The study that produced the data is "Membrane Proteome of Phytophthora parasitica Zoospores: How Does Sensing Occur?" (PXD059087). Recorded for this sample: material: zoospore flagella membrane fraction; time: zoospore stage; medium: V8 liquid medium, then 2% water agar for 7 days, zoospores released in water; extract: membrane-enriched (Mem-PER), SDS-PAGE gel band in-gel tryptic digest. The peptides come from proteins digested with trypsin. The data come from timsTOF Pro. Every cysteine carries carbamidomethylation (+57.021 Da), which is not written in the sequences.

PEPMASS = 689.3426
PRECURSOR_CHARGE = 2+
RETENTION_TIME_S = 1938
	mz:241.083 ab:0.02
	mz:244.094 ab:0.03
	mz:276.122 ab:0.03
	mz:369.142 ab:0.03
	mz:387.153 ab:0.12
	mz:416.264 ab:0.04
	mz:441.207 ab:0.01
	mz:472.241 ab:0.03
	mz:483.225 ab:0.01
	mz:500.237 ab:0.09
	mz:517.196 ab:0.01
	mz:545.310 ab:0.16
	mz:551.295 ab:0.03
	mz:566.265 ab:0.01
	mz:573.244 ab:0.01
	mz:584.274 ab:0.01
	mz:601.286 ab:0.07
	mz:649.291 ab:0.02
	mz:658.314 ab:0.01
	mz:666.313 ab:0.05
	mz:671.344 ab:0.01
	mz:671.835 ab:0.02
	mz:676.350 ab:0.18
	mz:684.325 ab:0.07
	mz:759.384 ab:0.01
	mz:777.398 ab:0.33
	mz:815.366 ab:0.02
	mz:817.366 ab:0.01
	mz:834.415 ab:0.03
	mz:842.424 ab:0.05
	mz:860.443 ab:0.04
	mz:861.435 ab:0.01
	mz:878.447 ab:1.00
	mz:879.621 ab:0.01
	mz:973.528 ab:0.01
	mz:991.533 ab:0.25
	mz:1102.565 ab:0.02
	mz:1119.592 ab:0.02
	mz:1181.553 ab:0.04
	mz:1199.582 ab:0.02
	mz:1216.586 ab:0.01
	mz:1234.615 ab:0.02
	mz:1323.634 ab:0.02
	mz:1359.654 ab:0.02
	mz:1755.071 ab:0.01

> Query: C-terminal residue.
R (arginine).

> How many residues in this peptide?
Its length is 12 residues.

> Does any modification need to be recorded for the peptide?
Yes, the peptide has acetylation on the N-terminus.

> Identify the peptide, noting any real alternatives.
- [Acetyl]-TDQITTMEGAIR (prob. 99%)

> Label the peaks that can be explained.
416.264: y4; 545.310: y5; 676.350: y6; 777.398: y7; 878.447: y8; 991.533: y9; 1119.592: y10; 1234.615: y11; 387.153: b3; 500.237: b4; 601.286: b5; 759.384: y7-H2O; 860.443: y8-H2O; 973.528: y9-H2O; 1102.565: y10-NH3; 551.295: y10-H2O^2; 241.083: b2-H2O; 369.142: b3-H2O; 684.325: b6-H2O; 815.366: b7-H2O; 472.241: a4; 244.094: DQ internal

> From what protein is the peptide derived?
Uncharacterized protein (L914_05312, W2JF38), residues 2 to 13.

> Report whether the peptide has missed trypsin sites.
No missed sites.

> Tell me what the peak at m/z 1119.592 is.
m/z 1119.592: y10, the last 10 residues (QITTMEGAIR), charge 1+.